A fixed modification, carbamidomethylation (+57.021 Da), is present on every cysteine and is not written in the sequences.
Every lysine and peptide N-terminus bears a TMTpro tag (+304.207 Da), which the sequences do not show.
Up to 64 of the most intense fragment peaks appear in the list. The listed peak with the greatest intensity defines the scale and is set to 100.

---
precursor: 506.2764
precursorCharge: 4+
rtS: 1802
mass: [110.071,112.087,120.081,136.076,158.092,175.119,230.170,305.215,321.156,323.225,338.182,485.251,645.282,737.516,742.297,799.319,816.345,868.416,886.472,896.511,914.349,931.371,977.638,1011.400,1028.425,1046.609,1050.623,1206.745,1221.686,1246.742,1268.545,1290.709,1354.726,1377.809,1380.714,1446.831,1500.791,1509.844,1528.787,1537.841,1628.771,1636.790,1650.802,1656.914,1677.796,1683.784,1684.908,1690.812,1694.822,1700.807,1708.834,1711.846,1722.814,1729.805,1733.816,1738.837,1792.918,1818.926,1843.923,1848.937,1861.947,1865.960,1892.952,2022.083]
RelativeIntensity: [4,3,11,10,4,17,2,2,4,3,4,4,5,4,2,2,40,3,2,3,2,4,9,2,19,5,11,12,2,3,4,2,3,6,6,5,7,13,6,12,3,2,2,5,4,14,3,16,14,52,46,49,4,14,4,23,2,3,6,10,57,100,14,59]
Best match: KTRPDGNCFYR
Confidence: very high
Alternative assignments: none
Molecular formula: C76[13C]14H142N22[15N]4O24S
Precursor mass error: +0.1 ppm
Intensity explained: 35%
Backbone bonds with an ion: 8 of 10
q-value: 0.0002
From protein: Ubiquitin thioesterase OTUB1 (Otub1, B2RYG6)
Position in protein: 84-94
Species: Rattus norvegicus
Residues whose order the peaks leave open: T2-R3, G6-N7
Matched peaks: precursor (2022.083); y6 (816.345); y8 (1028.425); y1 (175.119); a8 (1509.844); b8 (1537.841); b5 (1206.745); imm. F (120.081); imm. Y (136.076); b3-NH3 (977.638); b7 (1377.809); y4 (645.282); a9 (1656.914); y3 (485.251); y10-NH3 (1268.545); y2-NH3 (321.156); b1 (737.516); y2 (338.182); y7 (931.371); y1-NH3 (158.092); imm. R-NH3 (112.087); b9 (1684.908); b6-NH3 (1246.742); y5-NH3 (742.297); y7-NH3 (914.349); y8-NH3 (1011.400); whole tag (305.215); y6-NH3 (799.319)

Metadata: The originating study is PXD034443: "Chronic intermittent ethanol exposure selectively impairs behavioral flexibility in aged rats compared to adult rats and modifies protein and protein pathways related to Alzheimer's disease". organism=Rattus norvegicus. Sample details: material: hippocampus; time: young adult (8 weeks old at start); tmt mix: ethanol gavage and water gavage rats; fraction: 13. The peptides come from proteins digested with trypsin. Acquired on Q Exactive HF.